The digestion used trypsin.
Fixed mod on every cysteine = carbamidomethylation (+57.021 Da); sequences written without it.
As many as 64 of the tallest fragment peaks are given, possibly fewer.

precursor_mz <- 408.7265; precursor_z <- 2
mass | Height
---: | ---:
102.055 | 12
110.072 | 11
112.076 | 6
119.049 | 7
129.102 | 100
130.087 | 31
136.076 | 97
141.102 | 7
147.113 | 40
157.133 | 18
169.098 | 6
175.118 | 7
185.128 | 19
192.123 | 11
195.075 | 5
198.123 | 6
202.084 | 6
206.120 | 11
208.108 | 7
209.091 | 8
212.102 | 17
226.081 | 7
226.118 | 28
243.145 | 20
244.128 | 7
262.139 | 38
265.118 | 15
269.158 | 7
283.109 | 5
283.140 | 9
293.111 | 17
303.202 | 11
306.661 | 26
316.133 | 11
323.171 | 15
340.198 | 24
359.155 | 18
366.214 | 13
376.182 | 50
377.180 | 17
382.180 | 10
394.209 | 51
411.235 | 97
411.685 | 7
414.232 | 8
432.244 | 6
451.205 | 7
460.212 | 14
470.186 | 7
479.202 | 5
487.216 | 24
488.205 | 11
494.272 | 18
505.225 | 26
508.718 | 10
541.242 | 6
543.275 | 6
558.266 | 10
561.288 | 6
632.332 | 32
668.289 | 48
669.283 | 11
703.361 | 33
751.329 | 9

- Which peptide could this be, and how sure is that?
  IAAEEK(fo)K, highly likely, 90%

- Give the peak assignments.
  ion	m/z
imm(E)	102.055
y1-H2O	129.102
y1-NH3	130.087
y1	147.113
a2	157.133
b2	185.128
y2	303.202
y3-H2O	414.232
y3	432.244
y4-H2O	543.275
y4	561.288
y6	703.361

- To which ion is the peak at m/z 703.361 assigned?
  What appears at m/z 703.361 is y6, namely the last 6 residues (AAEEKK), charge 1+.

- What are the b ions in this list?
  b2.

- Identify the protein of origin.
  ATP synthase F(0) complex subunit e, mitochondrial (Atp5me, Q06185), residues 43 to 49.

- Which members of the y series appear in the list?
  y1, y2, y3, y4 and y6.